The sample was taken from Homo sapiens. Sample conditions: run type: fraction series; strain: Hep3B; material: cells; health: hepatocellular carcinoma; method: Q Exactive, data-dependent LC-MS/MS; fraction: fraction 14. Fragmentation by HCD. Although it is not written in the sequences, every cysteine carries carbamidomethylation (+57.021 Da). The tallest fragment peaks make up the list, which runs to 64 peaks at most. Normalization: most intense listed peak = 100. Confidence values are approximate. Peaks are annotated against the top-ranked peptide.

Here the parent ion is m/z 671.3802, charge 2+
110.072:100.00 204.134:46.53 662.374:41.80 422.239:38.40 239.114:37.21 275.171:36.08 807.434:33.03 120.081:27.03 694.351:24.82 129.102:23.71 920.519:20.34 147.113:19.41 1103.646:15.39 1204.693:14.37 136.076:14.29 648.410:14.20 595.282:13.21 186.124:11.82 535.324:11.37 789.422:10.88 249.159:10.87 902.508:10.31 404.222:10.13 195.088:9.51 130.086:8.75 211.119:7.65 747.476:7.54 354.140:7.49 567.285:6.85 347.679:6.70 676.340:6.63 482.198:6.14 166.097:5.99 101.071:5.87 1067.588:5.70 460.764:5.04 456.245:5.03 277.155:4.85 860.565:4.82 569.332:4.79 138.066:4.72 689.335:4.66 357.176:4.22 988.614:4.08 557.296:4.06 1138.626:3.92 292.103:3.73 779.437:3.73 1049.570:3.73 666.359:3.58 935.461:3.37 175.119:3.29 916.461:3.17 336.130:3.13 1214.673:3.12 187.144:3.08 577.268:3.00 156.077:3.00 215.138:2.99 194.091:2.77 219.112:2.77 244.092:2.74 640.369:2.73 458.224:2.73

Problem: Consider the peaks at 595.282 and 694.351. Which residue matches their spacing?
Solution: Gap: 99.069 | Match: valine (V) | Residue mass: 99.068

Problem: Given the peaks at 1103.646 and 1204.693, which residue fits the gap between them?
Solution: The gap equals 101.047 and corresponds to threonine (T), which has a residue mass of 101.048.

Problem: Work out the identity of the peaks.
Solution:
imm. Q: 101.071
imm. H: 110.072
imm. F: 120.081
y1-H2O+: 129.102
y1-NH3+: 130.086
y1+: 147.113
y2-H2O+: 186.124
y2+: 204.134
a2+: 211.119
int(FA): 219.112
b2+: 239.114
int(DQ): 244.092
y3+: 275.171
b3-H2O+: 336.130
b6++: 347.679
b3+: 354.140
int(DQL): 357.176
b7++: 404.222
y4+: 422.239
int(DQLV): 456.245
int(TDQL): 458.224
b8++: 460.764
b4+: 482.198
y5+: 535.324
a5+: 567.285
b5-H2O+: 577.268
b5+: 595.282
y6+: 648.410
precursor-H2O++: 662.374
a6+: 666.359
b6-H2O+: 676.340
b6+: 694.351
y7+: 747.476
a7+: 779.437
b7-H2O+: 789.422
b7+: 807.434
y8+: 860.565
b8-H2O+: 902.508
b8+: 920.519
y9+: 988.614
b9-H2O+: 1049.570
b9+: 1067.588
y10+: 1103.646
b10+: 1138.626
y11+: 1204.693

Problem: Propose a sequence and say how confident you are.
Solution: HTDQLVLIFAGK
Probability: 0.99
Alternatives: none found

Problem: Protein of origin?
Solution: Ubiquilin-1 (UBQLN1, Q9UMX0), residues 72 to 83.

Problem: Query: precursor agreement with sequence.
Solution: A theoretical m/z of 671.3799 puts the error at +0.5 ppm.

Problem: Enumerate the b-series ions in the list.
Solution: b2, b3, b4, b5, b6, b7, b8, b9 and b10.

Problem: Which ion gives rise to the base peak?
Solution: It is imm. H at m/z 110.072: the immonium ion of histidine.